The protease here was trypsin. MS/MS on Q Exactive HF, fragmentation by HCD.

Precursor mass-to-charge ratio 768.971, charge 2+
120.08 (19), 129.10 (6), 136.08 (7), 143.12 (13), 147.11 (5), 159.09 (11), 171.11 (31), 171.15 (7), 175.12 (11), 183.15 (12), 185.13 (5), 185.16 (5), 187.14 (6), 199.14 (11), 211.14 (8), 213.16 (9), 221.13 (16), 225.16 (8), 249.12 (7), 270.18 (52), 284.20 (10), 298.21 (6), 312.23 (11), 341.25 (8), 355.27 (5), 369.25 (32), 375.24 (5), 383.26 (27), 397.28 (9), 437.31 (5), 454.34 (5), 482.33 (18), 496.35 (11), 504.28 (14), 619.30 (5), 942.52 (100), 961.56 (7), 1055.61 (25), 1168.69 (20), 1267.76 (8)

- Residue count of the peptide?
  Its length is 14 residues.

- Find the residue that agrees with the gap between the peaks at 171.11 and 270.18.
  Measured gap 99.07 versus residue mass 99.07: a match to valine (V).

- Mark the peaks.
  175.12: y1 | 375.24: y3 | 504.28: y4 | 619.30: y5 | 942.52: y8 | 1055.61: y9 | 1168.69: y10 | 1267.76: y11 | 171.11: b2 | 270.18: b3 | 369.25: b4 | 482.33: b5 | 143.12: a2 | 341.25: a4 | 454.34: a5 | 171.15: int. VV-CO | 183.15: int. LP-CO | 185.16: int. VL-CO | 199.14: int. VV | 211.14: int. LP | 213.16: int. VL | 298.21: int. VVV | 312.23: int. VVL | 437.31: int. LLPL

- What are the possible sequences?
  * AVVVLLPLLDEVTR: 0.99

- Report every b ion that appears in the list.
  b2, b3, b4 and b5.

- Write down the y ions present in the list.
  y1, y3, y4, y5, y8, y9, y10 and y11.

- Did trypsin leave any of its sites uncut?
  Zero.